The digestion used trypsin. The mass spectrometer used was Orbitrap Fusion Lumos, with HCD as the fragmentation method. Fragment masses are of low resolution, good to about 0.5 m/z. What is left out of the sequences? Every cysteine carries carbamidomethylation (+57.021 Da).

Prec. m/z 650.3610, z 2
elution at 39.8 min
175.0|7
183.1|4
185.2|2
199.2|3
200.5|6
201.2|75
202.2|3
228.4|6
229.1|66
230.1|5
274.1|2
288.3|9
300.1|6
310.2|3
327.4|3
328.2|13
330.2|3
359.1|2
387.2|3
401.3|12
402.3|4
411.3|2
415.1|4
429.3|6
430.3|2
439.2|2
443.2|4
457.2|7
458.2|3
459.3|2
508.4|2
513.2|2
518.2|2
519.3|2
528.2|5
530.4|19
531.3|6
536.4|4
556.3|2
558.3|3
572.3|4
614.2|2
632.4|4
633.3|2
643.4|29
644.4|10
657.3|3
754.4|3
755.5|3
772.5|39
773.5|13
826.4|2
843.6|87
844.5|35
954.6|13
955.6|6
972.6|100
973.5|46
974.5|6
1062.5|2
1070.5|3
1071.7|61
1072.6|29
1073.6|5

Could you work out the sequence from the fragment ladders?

The neutral mass is 1298.707 Da for the 2+ precursor at m/z 650.3610.

Take water plus a proton (19.018) as the start and read the y series from the C-terminus:
y1 175.0: +156.0 = R
y2 288.3: +113.3 = L/I
y3 401.3: +113.0 = L/I
y4 530.4: +129.1 = E
y5 643.4: +113.0 = L/I
y6 772.5: +129.1 = E
y7 843.6: +71.1 = A
y8 972.6: +129.0 = E
y9 1071.7: +99.1 = V
From the last y ion up to MH+: 228.0 = perhaps D + L/I, or E + V, or M + P, or N + N (order unknown)

b series | from N-terminus | start H+ (1.007):
b2 229.1: +228.1 = perhaps D + L/I, or E + V, or M + P, or N + N (order unknown)
b3 328.2: +99.1 = V
b4 457.2: +129.0 = E
b5 528.2: +71.0 = A
b6 657.3: +129.1 = E

That gives <228.1>VEAELELLR; these steps do not settle the rest. Mass does not tell L from I, so L stands for either.

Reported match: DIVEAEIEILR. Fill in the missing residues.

- DI: calculated 228.111, observed 228.1
Total: 1298.708 Da calculated, 1298.707 Da from the precursor.

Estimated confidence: 0.99
Peaks accounted for: 175.0 (y1), 201.2 (a2), 229.1 (b2), 288.3 (y2), 300.1 (a3), 310.2 (b3-18), 328.2 (b3), 401.3 (y3), 402.3 (y3 iso1), 429.3 (a4), 439.2 (b4-18), 457.2 (b4), 458.2 (b4 iso1), 513.2 (y4-17), 528.2 (b5), 530.4 (y4), 531.3 (y4 iso1), 643.4 (y5), 644.4 (y5 iso1), 657.3 (b6), 754.4 (y6-18), 772.5 (y6), 773.5 (y6 iso1), 826.4 (y7-17), 843.6 (y7), 844.5 (y7 iso1), 954.6 (y8-18), 972.6 (y8), 973.5 (y8 iso1), 1071.7 (y9), 1072.6 (y9 iso1)